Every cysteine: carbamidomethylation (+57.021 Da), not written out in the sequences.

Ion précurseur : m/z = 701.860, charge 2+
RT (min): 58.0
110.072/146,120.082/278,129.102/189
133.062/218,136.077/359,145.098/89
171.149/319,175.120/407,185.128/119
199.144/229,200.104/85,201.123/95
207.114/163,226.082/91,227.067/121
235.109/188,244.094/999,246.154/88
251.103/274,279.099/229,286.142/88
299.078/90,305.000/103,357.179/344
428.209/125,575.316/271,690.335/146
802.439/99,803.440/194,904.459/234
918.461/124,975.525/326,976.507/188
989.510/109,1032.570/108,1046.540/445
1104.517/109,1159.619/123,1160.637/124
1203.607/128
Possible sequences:
  DQLAATIDSLAER 99%
Chemical formula: C58H99N17O23; Theoretical neutral mass: 1401.7100 Da; Intensity explained: 49%; Backbone bonds with an ion: 8 of 12; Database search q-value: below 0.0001; Source protein: DUF3618 domain-containing protein (A4S10_02643, A0A045K0L1); Protein positions: 18-30; Organism: Mycobacterium tuberculosis; Order not fixed by the main ion series: D1-Q2, S9-E12
Ion assignments: 175.120 is y_1, 185.128 is internal-LA, 201.123 is internal-SL, 226.082 is b_2-H2O, 227.067 is b_2-NH3, 244.094 is b_2, 357.179 is b_3, 428.209 is b_4, 575.316 is y_5, 690.335 is y_6, 803.440 is y_7, 904.459 is y_8, 975.525 is y_9, 1046.540 is y_10, 1159.619 is y_11

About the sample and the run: The sample analysed here came from Mycobacterium tuberculosis. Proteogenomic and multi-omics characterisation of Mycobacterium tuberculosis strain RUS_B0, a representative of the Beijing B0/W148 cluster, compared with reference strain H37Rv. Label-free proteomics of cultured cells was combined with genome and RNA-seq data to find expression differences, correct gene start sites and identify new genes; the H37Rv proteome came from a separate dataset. Sample conditions: material: cells; medium: Middlebrook 7H9 with OADC; extract: whole-cell lysate, in-gel trypsin digest. The digest was prepared with trypsin. MS instrument: Q Exactive.